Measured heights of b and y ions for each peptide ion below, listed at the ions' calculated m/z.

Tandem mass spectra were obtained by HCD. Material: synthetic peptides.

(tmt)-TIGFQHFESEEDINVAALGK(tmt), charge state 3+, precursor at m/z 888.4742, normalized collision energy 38
-----
331.2179 1400 = b1
376.2757 2400 = y1
433.2972 7499 = y2
444.3019 1300 = b2
457.2583 5200 = b6^2
501.3234 2500 = b3
530.7925 2400 = b7^2
546.3813 4399 = y3
595.3138 4299 = b8^2
617.4184 5800 = y4
638.8298 1999 = b9^2
648.3918 3701 = b4
688.4555 7299 = y5
703.3511 1700 = b10^2
767.8724 1500 = b11^2
776.4504 9999 = b5
787.5239 1999 = y6
825.3859 6801 = b12^2
881.9279 800 = b13^2
901.5668 1999 = y7
913.5093 2900 = b6
938.9494 2199 = b14^2
988.4836 400 = b15^2
1014.6509 700 = y8
1060.5778 700 = b7
1129.6779 300 = y9
1189.6204 700 = b8
1258.7205 300 = y10
-----

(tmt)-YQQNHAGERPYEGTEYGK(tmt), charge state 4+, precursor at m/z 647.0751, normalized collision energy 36
-----
298.6839 702 = y3^2
376.2757 2106 = y1
393.2336 1053 = b1
433.2972 9999 = y2
450.7299 3156 = b5^2
486.2485 877 = b6^2
514.7592 351 = b7^2
521.2921 1930 = b2
525.2618 175 = b11^3
568.2760 702 = b12^3
579.2805 351 = b8^2
587.2831 526 = b13^3
588.2927 175 = y8^2
596.3605 7016 = y3
608.3022 702 = y14^3
620.9658 1053 = b14^3
636.8191 526 = y9^2
649.3507 2632 = b3
657.3311 702 = b9^2
663.9799 877 = b15^3
714.8697 526 = y10^2
725.4031 1930 = y4
763.3936 5790 = b4
779.3910 702 = y11^2
787.3891 526 = b11^2
807.9017 6840 = y12^2
826.4508 526 = y5
843.4202 8769 = y13^2
851.9104 877 = b12^2
880.4211 1404 = b13^2
883.4723 1053 = y6
900.4525 351 = b5
911.9497 1404 = y14^2
930.9449 1053 = b14^2
968.9712 526 = y15^2
995.4662 1930 = b15^2
1272.6310 702 = y9
-----

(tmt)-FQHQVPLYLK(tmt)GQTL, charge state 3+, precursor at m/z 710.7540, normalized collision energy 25
-----
233.1496 400 = y2
321.6817 400 = b3^2
361.2082 100 = y3
385.7110 8598 = b4^2
418.2296 100 = y4
435.2452 9999 = b5^2
444.7894 100 = y6^2
483.7716 500 = b6^2
505.2972 300 = b2
526.3211 700 = y7^2
540.3136 1800 = b7^2
621.8453 1300 = b8^2
631.3895 5800 = y9^2
642.3561 1300 = b3
678.3873 700 = b9^2
680.9237 500 = y10^2
770.4147 1300 = b4
775.4875 1600 = y5
857.0162 1000 = b10^2
869.4831 5400 = b5
885.5270 400 = b11^2
888.5716 1500 = y6
949.5563 400 = b12^2
1051.6349 1400 = y7
1079.6199 200 = b7
1164.7190 400 = y8
1261.7717 5698 = y9
1360.8402 300 = y10
-----

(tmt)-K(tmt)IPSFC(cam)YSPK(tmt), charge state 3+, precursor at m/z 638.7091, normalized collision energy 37
-----
237.1679 1200 = y2^2
280.6839 200 = y3^2
294.2177 3601 = b1^2
350.7597 3701 = b2^2
376.2757 3200 = y1
399.2861 200 = b3^2
442.8021 2900 = b4^2
473.3285 9999 = y2
516.3363 1500 = b5^2
560.3605 3798 = y3
587.4281 3798 = b1
596.3516 4199 = b6^2
607.8075 200 = y8^2
677.8833 1400 = b7^2
700.5121 2300 = b2
721.3994 1400 = b8^2
723.4238 2300 = y4
883.4545 1600 = y5
1030.5229 700 = y6
1031.6654 400 = b5
1117.5549 500 = y7
1191.6960 600 = b6
1214.6077 2800 = y8
1327.6918 400 = y9
1354.7594 400 = b7
1441.7914 500 = b8
-----

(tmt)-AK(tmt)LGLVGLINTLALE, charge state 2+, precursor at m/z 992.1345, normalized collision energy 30
-----
148.0604 200 = y1
261.1445 500 = y2
332.1816 100 = y3
445.2657 100 = y4
549.3760 1000 = b7^2
605.9180 3000 = b8^2
658.4652 200 = b2
660.3563 200 = y6
662.4600 4599 = b9^2
719.4815 4099 = b10^2
770.0054 9101 = b11^2
771.5493 200 = b3
826.5474 5097 = b12^2
862.0659 9999 = b13^2
918.6080 1500 = b14^2
941.6548 500 = b5
1040.7233 800 = b6
1097.7446 300 = b7
1210.8287 800 = b8
1323.9128 900 = b9
-----

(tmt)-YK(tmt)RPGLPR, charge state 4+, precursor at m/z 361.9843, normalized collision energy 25
-----
136.5895 600 = y2^2
175.1190 1999 = y1
270.1686 3300 = y5^2
272.1717 6201 = y2
302.8690 9999 = b3^3
335.2199 400 = b4^3
348.2192 500 = y6^2
351.5678 400 = y7^3
354.2271 1200 = b5^3
375.7494 4299 = b2^2
385.2558 1200 = y3
391.9218 4299 = b6^3
393.2336 500 = b1
424.2727 1899 = b7^3
442.2773 2800 = y4
453.7999 1400 = b3^2
530.8370 200 = b5^2
539.3300 7402 = y5
-----

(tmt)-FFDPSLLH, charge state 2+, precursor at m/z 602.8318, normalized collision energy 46
-----
156.0768 7997 = y1
269.1608 600 = y2
377.2386 2700 = b1
524.3070 1700 = b2
639.3340 9999 = b3
736.3867 600 = b4
823.4188 1400 = b5
-----

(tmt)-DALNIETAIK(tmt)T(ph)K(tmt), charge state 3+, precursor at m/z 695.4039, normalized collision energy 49
-----
345.1971 9999 = b1
376.2757 4199 = y1
416.2343 9599 = b2
529.3184 5200 = b3
643.3613 9599 = b4
756.4453 1899 = b5
885.4879 1800 = b6
986.5356 900 = b7
1057.5728 500 = b8
1170.6567 300 = b9
-----

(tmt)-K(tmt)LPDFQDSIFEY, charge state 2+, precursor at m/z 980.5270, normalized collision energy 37
-----
182.0812 200 = y1
587.4281 1800 = b1
594.3631 1400 = b6^2
651.8765 9999 = b7^2
695.3926 7299 = b8^2
700.5121 1500 = b2
751.9346 1100 = b9^2
825.4688 300 = b10^2
889.9901 200 = b11^2
912.5919 1000 = b4
1059.6603 300 = b5
1187.7189 200 = b6
1302.7458 700 = b7
1389.7778 500 = b8
1502.8619 100 = b9
-----

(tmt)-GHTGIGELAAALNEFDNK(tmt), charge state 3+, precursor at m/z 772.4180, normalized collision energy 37
-----
287.1917 100 = b1
291.6635 800 = b4^2
348.2055 800 = b5^2
376.2757 1700 = y1
376.7107 1600 = y4^2
424.2506 700 = b2
441.2319 9999 = y5^2
490.3187 3200 = y2
497.7796 7699 = b8^2
525.2983 500 = b3
533.2982 7499 = b9^2
568.8167 3999 = b10^2
582.3197 1000 = b4
604.3353 900 = b11^2
605.3456 2300 = y3
695.4038 1000 = b5
752.4252 2800 = b6
782.4144 200 = y12^2
881.4678 2700 = b7
994.5519 700 = b8
995.4995 2199 = y6
1065.5890 800 = b9
1108.5836 900 = y7
1136.6261 600 = b10
1179.6207 500 = y8
1207.6632 500 = b11
1250.6578 300 = y9
1320.7473 100 = b12
1321.6949 300 = y10
-----

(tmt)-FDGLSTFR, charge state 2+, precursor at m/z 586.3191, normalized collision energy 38
-----
175.1190 9999 = y1
322.1874 1200 = y2
377.2386 1500 = b1
423.2350 400 = y3
492.2656 5000 = b2
510.2671 500 = y4
549.2870 2600 = b3
623.3511 200 = y5
662.3711 2400 = b4
680.3726 6000 = y6
749.4031 1899 = b5
795.3995 1200 = y7
850.4508 1300 = b6
997.5192 700 = b7
-----

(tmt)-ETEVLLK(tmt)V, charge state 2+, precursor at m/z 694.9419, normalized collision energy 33
-----
359.2128 4699 = b1
460.2605 1300 = b2
475.3441 3798 = y2
588.4282 3000 = y3
589.3031 3501 = b3
636.4024 9999 = b7^2
688.3715 3999 = b4
701.5123 3401 = y4
800.5807 2400 = y5
801.4556 3401 = b5
914.5396 2500 = b6
929.6233 1100 = y6
1030.6710 2800 = y7
-----